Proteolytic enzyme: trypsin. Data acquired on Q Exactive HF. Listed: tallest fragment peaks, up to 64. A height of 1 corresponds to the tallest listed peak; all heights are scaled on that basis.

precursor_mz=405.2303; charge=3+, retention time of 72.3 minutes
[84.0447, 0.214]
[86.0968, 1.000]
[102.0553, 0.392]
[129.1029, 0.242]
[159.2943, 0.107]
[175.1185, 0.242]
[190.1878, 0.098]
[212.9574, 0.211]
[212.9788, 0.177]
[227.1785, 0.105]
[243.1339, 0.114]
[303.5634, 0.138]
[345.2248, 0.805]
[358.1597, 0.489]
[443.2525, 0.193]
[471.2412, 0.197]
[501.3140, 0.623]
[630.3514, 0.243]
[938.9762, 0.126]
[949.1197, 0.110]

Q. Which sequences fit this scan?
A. LEDILEGVGLR
Chance of being right: 0.99

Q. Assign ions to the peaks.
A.
m/z 175.1185: y1
m/z 345.2248: y3
m/z 501.3140: y5
m/z 630.3514: y6
m/z 243.1339: b2
m/z 358.1597: b3
m/z 471.2412: b4
m/z 443.2525: a4
m/z 84.0447: immonium E-H2O
m/z 86.0968: immonium L/I
m/z 102.0553: immonium E

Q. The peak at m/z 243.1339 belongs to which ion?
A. The annotation at m/z 243.1339 is b2, which stands for the first 2 residues (LE), charge 1+.

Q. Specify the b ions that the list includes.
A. b2, b3 and b4.

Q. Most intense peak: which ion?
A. The peak at m/z 86.0968 belongs to immonium L/I, i.e. the immonium ion of leucine or isoleucine.

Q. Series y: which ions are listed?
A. y1, y3, y5 and y6.